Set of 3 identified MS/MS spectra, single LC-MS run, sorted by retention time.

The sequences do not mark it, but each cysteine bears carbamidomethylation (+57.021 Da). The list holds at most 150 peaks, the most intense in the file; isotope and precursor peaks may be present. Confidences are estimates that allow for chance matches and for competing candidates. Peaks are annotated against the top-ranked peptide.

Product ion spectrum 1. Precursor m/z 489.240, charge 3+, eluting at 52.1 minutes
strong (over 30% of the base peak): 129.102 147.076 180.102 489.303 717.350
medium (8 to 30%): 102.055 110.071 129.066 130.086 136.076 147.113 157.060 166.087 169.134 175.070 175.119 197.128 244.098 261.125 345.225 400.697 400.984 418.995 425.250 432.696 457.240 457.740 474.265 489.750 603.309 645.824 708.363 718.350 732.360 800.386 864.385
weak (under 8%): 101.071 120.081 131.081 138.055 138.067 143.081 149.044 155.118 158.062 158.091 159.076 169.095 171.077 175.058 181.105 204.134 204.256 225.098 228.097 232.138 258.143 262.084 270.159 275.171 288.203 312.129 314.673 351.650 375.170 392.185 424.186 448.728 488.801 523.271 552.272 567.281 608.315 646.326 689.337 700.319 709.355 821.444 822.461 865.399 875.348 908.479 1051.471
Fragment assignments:
- 129.102: y1-18
- 147.076: a2
- 147.113: y1
- 110.071: imm. H
- 175.070: b2
- 136.076: imm. Y
- 130.086: y1-17
- 157.060: b2-18
- 645.824: y12^2
- 708.363: y6
- 523.271: y9^2
- 101.071: imm. Q
- 258.143: y2-17
- 552.272: y4
- 908.479: y8
- 689.337: y13^2
- 646.326: y12^2 13C
- 228.097: b3-18
- 275.171: y2
- 158.062: b2-18 13C
- 821.444: y7
- 312.129: int(SSH)
Best match: SSASSHSLGVNYQK with an M+1 precursor (confident)
Intensity explained: 25% | Cleavages seen: 9 of 13

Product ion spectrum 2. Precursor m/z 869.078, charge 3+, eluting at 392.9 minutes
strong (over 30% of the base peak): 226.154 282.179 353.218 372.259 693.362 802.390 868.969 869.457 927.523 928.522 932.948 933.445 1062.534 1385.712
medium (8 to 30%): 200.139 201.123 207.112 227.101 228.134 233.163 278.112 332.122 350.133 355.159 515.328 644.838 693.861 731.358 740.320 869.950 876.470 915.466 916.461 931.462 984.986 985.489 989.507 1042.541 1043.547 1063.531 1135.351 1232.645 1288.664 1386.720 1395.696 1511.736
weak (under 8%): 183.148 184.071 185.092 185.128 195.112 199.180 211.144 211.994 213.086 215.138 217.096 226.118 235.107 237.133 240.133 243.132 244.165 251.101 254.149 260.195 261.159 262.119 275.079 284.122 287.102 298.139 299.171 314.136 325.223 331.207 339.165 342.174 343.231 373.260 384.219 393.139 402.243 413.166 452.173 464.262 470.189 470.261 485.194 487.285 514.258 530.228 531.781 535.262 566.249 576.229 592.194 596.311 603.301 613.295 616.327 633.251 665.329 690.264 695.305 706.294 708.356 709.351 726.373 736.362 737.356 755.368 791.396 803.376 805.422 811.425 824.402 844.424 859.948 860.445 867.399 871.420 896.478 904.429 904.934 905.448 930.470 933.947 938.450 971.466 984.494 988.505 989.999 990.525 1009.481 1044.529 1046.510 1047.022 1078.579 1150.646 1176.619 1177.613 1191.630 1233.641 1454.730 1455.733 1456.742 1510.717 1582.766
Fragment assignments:
- 372.259: y3
- 1062.534: y9
- 802.390: y7
- 933.445: y17^2 13C
- 932.948: y17^2
- 915.466: y8
- 1063.531: y9 13C
- 350.133: b3
- 1232.645: y11
- 731.358: y6
- 207.112: a2
- 740.320: b6
- 332.122: b3-18
- 1395.696: y12
- 355.159: int(GPEA)
- 933.947: y17^2 13C2
- 284.122: int(GPE)
- 235.107: b2
- 373.260: y3 13C
- 298.139: int(PEA)
- 1510.717: y13
- 904.429: y16^2
- 904.934: y16^2 13C
- 1044.529: y9-18
- 616.327: y5
- 633.251: int(PEADYG)
- 413.166: int(PEAD)
- 576.229: int(PEADY)
- 791.396: y14^2
- 1233.641: y11 13C
- 217.096: b2-18
- 487.285: y4
- 1046.510: y19^2
- 531.781: y9^2
- 393.139: int(DYN)
- 470.261: y4-17
Best match: FSDYNLGPEADYGLFLADEDPKK with an M+1 precursor (confident)
Intensity explained: 30% | Cleavages seen: 16 of 22

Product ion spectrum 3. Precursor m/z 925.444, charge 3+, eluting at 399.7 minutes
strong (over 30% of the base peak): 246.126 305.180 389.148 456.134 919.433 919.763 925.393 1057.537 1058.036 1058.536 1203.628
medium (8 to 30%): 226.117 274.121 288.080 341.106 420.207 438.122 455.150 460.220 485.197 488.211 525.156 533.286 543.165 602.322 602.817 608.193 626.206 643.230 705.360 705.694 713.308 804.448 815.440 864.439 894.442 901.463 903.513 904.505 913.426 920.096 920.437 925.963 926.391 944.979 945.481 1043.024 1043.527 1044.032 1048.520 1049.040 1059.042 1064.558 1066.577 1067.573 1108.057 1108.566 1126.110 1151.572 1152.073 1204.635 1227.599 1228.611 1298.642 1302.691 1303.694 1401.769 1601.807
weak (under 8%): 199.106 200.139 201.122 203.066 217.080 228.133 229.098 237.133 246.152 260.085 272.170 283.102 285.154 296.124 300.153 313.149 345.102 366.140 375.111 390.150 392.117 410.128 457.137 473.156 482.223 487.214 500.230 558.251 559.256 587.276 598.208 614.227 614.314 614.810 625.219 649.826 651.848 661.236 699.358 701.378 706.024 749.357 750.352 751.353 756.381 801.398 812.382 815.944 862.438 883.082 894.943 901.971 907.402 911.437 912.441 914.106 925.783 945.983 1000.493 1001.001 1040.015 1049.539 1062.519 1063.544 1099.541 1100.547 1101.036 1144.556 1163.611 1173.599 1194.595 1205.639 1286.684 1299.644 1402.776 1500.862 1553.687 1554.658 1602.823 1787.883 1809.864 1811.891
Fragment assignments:
- 1058.036: y20^2 13C
- 1057.537: y20^2
- 456.134: b5-17
- 1058.536: y20^2 13C2
- 305.180: y3
- 919.763: precursor-18^3 13C
- 919.433: precursor-18^3
- 1203.628: y11
- 920.096: precursor-18^3 13C2
- 1066.577: y10
- 341.106: b4-17
- 804.448: y8
- 455.150: b5-18
- 288.080: int(N[+0.9840]GD)
- 944.979: y18^2
- 903.513: y9
- 602.322: y11^2
- 1048.520: y20-18^2
- 1204.635: y11 13C
- 945.481: y18^2 13C
- 226.117: int(PQ)
- 1152.073: y22^2 13C
- 1108.057: y21^2
- 543.165: b6-17
- 1108.566: y21^2 13C
- 1302.691: y12
- 643.230: b7-18
- 1067.573: y10 13C
- 1151.572: y22^2
- 1401.769: y13
- 901.463: y17^2
- 485.197: int(PQSGD)
- 420.207: y4
- 920.437: precursor-18^3 13C3
- 815.440: y15^2
- 1303.694: y12 13C
- 1059.042: y20^2 13C3
- 864.439: y16-17^2
- 1049.040: y20-17^2
- 533.286: y5
- 1000.493: y19-17^2
- 1402.776: y13 13C
- 283.102: b3-18
- 1553.687: b16-18
- 661.236: b7
- 457.137: b5-17 13C
- 901.971: y17^2 13C
- 1099.541: y21-17^2
- 313.149: int(PQS)
- 237.133: int(VH)
- 1001.001: y19-17^2 13C
- 473.156: b5
- 815.944: y15^2 13C
- 199.106: int(TP)
- 345.102: int(GN[+0.9840]GD)
- 1205.639: y11 13C2
- 1049.539: y20-17^2 13C
- 945.983: y18^2 13C2
- 375.111: int(N[+0.9840]GDS)
- 1554.658: b16-17
- 203.066: int(DS)
- 651.848: y12^2
- 701.378: y13^2
- 260.085: int(GDS)
Best match: QGN[+0.9840]GDSTPQSGDEVVVHYVGTLLDGTK (fairly confident)
Intensity explained: 58% | Cleavages seen: 15 of 26

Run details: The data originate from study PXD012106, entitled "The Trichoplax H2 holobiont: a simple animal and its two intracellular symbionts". Biological source: Trichoplax sp. H2. Cleaved with trypsin. Mass spectrometer Q Exactive, fragmentation HCD.